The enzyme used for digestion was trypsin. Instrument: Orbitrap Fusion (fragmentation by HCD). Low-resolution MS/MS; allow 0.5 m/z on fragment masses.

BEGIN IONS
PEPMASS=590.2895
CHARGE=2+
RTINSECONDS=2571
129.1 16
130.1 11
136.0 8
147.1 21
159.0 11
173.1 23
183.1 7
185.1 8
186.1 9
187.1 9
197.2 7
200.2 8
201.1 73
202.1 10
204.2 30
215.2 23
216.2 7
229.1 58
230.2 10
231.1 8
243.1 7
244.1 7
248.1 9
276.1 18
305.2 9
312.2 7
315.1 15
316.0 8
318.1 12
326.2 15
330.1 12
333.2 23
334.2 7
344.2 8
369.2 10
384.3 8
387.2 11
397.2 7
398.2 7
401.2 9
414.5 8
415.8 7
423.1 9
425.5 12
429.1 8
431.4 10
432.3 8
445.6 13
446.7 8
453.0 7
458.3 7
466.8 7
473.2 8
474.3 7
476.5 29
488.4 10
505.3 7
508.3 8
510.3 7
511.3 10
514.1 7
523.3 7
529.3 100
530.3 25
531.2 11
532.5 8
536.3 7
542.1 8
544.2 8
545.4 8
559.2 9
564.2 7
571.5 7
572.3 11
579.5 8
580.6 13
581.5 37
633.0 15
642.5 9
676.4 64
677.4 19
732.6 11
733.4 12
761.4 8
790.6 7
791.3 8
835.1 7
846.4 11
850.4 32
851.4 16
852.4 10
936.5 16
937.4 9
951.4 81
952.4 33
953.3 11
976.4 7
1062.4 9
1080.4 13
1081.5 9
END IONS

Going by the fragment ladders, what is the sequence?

With m/z 590.2895 and charge 2+, the precursor has a neutral mass of 1178.564 Da.

y ions read from the C-terminal end; the starting point is water plus a proton (19.018):
y1 147.1: +128.1 = K/Q
y2 204.2: +57.1 = G
y3 333.2: +129.0 = E
y4 432.3: +99.1 = V
y5 529.3: +97.0 = P
y6 676.4: +147.1 = F
y? 850.4: +174.0 = tentatively S + S
y? 951.4: +101.0 = T
y? 1080.4: +129.0 = E
MH+ minus the last y ion: 99.2 = V

b ions in order from the N-terminus, measured from a proton (1.007):
b2 229.1: +228.1 = a mass that would fit D + L/I, or E + V, or M + P, or N + N
b3 330.1: +101.0 = T
b? 976.4: +646.3 = unidentified residues
What remains between the final b ion and the whole peptide (MH+, less water)? 185.2 = a mass that would fit A + N, or G + K/Q

The steps fix VET<174.0>FPVEG(K/Q), where a mass stands for residues that they leave open.

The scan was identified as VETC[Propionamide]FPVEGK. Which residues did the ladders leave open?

174.0 Da is C[Propionamide], whose residues add up to 174.046.
Whole peptide: calculated 1178.564 Da, measured 1178.564.

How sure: high
Ion assignments: 529.3 [y5], 951.4 [y8], 201.1 [a2], 676.4 [y6], 229.1 [b2], 581.5 [prec-H2O++], 952.4 [y8 isotope], 850.4 [y7], 204.2 [y2], 530.3 [y5 isotope], 333.2 [y3], 147.1 [y1], 677.4 [y6 isotope], 129.1 [y1-H2O], 851.4 [y7 isotope], 1080.4 [y9], 330.1 [b3], 511.3 [y5-H2O], 187.1 [y2-NH3], 186.1 [y2-H2O], 1062.4 [y9-H2O], 1081.5 [y9 isotope], 432.3 [y4], 976.4 [b8], 312.2 [b3-H2O]